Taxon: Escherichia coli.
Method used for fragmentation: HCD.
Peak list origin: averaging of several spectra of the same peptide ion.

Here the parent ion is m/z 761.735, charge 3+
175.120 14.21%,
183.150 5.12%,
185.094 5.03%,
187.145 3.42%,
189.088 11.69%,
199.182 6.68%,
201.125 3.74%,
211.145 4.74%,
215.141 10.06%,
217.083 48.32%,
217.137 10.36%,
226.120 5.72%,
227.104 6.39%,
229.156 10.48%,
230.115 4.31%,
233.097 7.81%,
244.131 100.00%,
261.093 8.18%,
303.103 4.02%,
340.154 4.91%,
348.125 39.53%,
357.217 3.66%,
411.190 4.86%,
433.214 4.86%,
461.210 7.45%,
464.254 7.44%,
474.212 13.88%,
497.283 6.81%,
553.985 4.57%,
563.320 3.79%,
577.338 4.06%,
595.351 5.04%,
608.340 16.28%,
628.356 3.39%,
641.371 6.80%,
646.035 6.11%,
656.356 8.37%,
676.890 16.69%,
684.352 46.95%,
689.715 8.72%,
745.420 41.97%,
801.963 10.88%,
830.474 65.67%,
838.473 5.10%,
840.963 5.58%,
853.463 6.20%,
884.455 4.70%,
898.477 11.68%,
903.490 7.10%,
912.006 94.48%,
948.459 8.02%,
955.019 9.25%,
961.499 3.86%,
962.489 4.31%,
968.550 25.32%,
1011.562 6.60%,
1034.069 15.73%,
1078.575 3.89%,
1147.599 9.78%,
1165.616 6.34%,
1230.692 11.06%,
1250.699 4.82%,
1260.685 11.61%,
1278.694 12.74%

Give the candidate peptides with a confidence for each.
SEMIYGIHAVQALLERAPER
Conf.: high, 99%

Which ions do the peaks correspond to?
175.120: y1 +R | 628.356: y5 | 641.371: y11^2 | 676.890: y12^2 +A | 745.420: y13^2 +H | 801.963: y14^2 +I | 830.474: y15^2 +G | 912.006: y16^2 +Y | 968.550: y17^2 +I | 646.035: y17^3 | 1034.069: y18^2 +M | 689.715: y18^3 | 217.083: b2 +SE | 348.125: b3 +M | 461.210: b4 +I | 853.463: y7-NH3 | 903.490: y16-NH3^2 | 189.088: a2 | 433.214: a4 | 227.104: PE internal | 233.097: EM-CO internal | 261.093: EM internal